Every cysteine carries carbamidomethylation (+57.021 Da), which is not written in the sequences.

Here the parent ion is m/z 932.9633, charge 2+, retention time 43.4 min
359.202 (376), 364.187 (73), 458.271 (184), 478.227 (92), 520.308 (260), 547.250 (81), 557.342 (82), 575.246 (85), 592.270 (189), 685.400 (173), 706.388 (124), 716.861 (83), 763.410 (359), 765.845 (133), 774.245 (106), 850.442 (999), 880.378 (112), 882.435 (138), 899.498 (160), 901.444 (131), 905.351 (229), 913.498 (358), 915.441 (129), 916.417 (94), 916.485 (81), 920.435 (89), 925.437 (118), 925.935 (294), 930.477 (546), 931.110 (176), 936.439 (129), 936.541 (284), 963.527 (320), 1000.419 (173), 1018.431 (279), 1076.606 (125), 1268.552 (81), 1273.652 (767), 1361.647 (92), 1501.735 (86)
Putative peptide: SYLNNPNYDVQVVSPR
Match confidence: confident, 99%
Formula: C82H125N23O27 | Monoisotopic mass: 1863.9115 Da | Error: +0.3 ppm | Share of listed intensity explained: 27% | Bonds covered: 8 of 15 | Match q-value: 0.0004 | Measured neutral mass: 1863.912 Da | Order taken from the database: S1-L3, P6-Y8, D9-V10, S14-R16
Fragment matches: 359.20 y3, 364.19 b3, 458.27 y4, 478.23 b4, 557.34 y5, 575.25 b5-NH3, 592.27 b5, 685.40 y6, 899.50 y8, 1273.65 y11, 1501.74 y13

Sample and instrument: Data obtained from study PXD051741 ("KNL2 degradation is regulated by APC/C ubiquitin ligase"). Sample: Arabidopsis thaliana. Recorded for this sample: extract: IgG bead affinity purification, in-gel tryptic digest. The protease used was trypsin. Measured on maXis.